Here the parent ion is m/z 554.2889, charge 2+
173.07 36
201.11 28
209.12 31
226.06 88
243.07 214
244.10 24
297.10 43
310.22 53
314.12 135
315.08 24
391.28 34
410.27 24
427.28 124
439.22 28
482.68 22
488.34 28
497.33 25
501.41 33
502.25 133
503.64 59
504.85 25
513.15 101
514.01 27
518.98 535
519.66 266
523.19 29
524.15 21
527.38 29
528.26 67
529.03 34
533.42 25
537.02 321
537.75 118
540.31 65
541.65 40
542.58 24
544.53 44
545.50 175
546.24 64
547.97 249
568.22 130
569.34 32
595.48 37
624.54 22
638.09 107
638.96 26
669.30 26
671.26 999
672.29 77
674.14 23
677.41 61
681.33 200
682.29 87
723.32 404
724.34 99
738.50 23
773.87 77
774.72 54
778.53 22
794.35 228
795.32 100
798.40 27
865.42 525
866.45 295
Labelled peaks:
mz,ion
310.22,y_2
439.22,y_3
568.22,y_4
681.33,y_5
794.35,y_6
865.42,y_7
243.07,b_2
314.12,b_3
427.28,b_4
540.31,b_5
669.30,b_6
798.40,b_7
226.06,b_2-NH3
297.10,b_3-NH3
410.27,b_4-NH3
523.19,b_5-NH3
545.50,prec-H2O^2
569.34,y_4 isotope
682.29,y_5 isotope
795.32,y_6 isotope
866.45,y_7 isotope
Possible sequences:
#1 NQALIEEYK, probability 99%
Mods: none; Chemical formula: C49H78N12O17; Calculated monoisotopic mass: 1106.5608 Da; Mass error: +2.2 ppm; Share of listed intensity explained: 37%; Bonds covered: 6 of 8; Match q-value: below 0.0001; Precursor neutral mass: 1106.563 Da; Stretches of unproven order: N1-Q2, Y8-K9

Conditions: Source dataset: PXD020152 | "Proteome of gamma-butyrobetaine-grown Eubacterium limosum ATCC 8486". The sample was taken from Eubacterium limosum. Experimental condition: strain: ATCC 8486; genome: CP019962.1; material: cells; treatment: gamma-butyrobetaine as growth substrate; dose: 50 mM; medium: defined anaerobic low salt medium. For digestion, trypsin was used. MS/MS acquired on Orbitrap Fusion. Fragments were measured at unit resolution, so match them within 0.5 m/z.